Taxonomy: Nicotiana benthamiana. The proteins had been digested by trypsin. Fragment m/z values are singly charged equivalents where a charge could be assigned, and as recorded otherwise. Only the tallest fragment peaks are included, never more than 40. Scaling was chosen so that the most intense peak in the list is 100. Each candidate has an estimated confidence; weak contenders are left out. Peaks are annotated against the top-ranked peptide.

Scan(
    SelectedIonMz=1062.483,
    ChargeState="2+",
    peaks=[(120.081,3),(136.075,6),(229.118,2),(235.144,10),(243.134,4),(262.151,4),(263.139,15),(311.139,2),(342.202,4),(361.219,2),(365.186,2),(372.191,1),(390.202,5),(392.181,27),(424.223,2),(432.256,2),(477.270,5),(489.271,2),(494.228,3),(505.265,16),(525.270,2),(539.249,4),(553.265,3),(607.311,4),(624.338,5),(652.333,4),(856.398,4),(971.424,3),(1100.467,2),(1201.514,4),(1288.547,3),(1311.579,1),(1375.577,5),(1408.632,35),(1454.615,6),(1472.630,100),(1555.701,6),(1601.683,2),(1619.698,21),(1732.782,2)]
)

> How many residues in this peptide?
It has 18 residues.

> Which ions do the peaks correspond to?
262.151 y(2) +SR, 361.219 y(3) +V, 432.256 y(4) +A, 856.398 y(7) +M(+15.99)NY, 971.424 y(8) +D, 1100.467 y(9) +E, 1201.514 y(10) +T, 1288.547 y(11) +S, 1375.577 y(12) +S, 1472.630 y(13) +P, 1619.698 y(14) +F, 1732.782 y(15) +L, 263.139 b(2) +YV, 392.181 b(3) +E, 505.265 b(4) +L, 652.333 b(5) +F, 1311.579 y(12)-CH4SO, 1408.632 y(13)-CH4SO, 1454.615 y(13)-H2O, 1555.701 y(14)-CH4SO, 1601.683 y(14)-H2O, 235.144 a(2), 477.270 a(4), 624.338 a(5), 229.118 internal-VE, 243.134 internal-EL, 342.202 internal-VEL, 372.191 internal-ELF-H2O, 390.202 internal-ELF, 489.271 internal-VELF, 120.081 immonium F, 136.075 immonium Y

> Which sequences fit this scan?
YVELFPSSTEDM(+15.99)NYAVSR - 99%

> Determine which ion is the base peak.
The m/z 1472.630 peak is y(13), meaning the last 13 residues (PSSTEDMNYAVSR), charge 1+.

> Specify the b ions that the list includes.
b2, b3, b4 and b5.

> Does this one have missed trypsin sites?
None were missed.

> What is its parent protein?
Uncharacterized protein LOC107762413 (LOC107762413, A0A1S3X919, Nicotiana tabacum), residues 346 to 363.